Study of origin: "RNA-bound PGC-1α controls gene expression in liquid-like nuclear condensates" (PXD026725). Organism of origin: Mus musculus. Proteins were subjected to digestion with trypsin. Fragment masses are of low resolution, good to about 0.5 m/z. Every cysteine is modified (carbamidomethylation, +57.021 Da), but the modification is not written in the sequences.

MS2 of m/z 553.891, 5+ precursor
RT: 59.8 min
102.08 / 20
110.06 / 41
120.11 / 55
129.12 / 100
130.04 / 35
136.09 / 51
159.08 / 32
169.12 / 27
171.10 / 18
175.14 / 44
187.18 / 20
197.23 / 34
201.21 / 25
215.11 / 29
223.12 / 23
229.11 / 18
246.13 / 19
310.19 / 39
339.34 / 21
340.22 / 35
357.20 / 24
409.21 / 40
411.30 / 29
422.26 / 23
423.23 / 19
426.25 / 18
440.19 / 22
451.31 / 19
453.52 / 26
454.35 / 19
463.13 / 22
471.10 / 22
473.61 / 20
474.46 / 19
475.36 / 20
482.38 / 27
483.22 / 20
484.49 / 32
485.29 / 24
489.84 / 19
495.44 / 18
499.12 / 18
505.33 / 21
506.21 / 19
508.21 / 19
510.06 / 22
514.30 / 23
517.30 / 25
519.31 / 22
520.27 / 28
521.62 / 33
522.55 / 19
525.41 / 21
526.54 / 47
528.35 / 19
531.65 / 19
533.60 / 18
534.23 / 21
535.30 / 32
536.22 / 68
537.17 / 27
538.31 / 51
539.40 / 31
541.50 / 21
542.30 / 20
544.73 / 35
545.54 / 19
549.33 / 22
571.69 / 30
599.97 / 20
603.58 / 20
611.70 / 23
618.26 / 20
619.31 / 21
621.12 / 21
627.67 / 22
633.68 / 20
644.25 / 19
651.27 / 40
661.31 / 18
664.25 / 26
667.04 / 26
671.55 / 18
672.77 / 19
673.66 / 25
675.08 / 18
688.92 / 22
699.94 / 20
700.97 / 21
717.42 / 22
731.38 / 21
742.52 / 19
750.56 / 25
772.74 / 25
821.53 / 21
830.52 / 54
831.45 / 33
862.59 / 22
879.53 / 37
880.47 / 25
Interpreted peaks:
m/z 110.06: imm(H)
m/z 120.11: imm(F)
m/z 136.09: imm(Y)
m/z 169.12: b_2-NH3
m/z 175.14: y_1
m/z 229.11: y_2-NH3
m/z 246.13: y_2
m/z 409.21: y_3
m/z 517.30: b_5-NH3
m/z 520.27: y_4-H2O
m/z 534.23: b_5
m/z 538.31: y_4
m/z 541.50: b_10++
m/z 651.27: y_5
m/z 750.56: y_6
m/z 830.52: b_15++
m/z 879.53: y_7
m/z 880.47: y_7 M+1
Suggested sequence: KGSFNPVTHIYTAQDVKEVIEYAR - near certain, 99%
Mods: none; Monoisotopic mass: 2764.4184 Da; Backbone bonds with an ion: 10 of 23; From protein: Beta-hexosaminidase subunit alpha (Hexa, P29416); Position in protein: 224-247; Organism: Mus musculus; Stretches of unproven order: K1-N5, P6-I10, Y11-D15, V16-K17